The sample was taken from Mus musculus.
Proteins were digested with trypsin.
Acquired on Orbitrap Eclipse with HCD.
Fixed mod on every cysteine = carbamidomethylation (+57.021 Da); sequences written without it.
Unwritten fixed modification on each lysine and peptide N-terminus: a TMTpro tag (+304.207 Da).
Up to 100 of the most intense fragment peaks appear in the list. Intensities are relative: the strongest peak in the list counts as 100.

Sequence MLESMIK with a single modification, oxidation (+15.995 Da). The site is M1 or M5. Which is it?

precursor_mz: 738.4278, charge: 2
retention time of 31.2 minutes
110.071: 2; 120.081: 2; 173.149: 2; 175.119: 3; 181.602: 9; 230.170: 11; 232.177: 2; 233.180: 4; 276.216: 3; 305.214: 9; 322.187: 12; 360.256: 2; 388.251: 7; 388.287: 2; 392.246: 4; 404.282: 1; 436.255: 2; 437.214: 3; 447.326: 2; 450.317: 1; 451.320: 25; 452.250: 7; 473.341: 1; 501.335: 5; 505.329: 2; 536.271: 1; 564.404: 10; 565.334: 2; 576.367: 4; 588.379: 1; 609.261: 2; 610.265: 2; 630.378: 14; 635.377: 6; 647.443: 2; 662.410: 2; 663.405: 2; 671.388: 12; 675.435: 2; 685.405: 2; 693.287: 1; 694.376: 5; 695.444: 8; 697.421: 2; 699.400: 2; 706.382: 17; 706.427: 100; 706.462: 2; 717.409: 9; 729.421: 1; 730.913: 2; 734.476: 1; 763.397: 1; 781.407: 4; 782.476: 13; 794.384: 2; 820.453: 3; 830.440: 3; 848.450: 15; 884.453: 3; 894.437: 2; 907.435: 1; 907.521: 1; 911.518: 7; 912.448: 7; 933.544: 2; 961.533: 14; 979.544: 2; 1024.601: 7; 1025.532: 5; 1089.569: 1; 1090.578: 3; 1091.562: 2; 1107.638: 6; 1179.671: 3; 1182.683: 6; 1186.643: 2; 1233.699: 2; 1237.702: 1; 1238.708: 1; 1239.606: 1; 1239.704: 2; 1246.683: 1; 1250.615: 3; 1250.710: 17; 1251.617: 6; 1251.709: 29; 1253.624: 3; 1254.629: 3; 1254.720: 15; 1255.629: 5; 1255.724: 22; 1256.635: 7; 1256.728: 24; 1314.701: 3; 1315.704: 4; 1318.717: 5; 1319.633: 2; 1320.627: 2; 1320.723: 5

The fragment evidence, y3 at 695.444, y4 at 782.476 and y6 at 1024.601, agrees with M1 but not with M5. The modification is on M1: M[Oxidation]LESMIK.

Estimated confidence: 0.99
Matched peaks: 451.320 = y1; 564.404 = y2; 695.444 = y3; 782.476 = y4; 911.518 = y5; 1024.601 = y6; 452.250 = b1; 565.334 = b2; 694.376 = b3; 781.407 = b4; 912.448 = b5; 1025.532 = b6; 501.335 = b2-CH4SO; 630.378 = b3-CH4SO; 717.409 = b4-CH4SO; 763.397 = b4-H2O; 848.450 = b5-CH4SO; 894.437 = b5-H2O; 961.533 = b6-CH4SO; 884.453 = a5; 706.427 = p-CH4SO++; 729.421 = p-H2O++; 305.214 = cleaved tag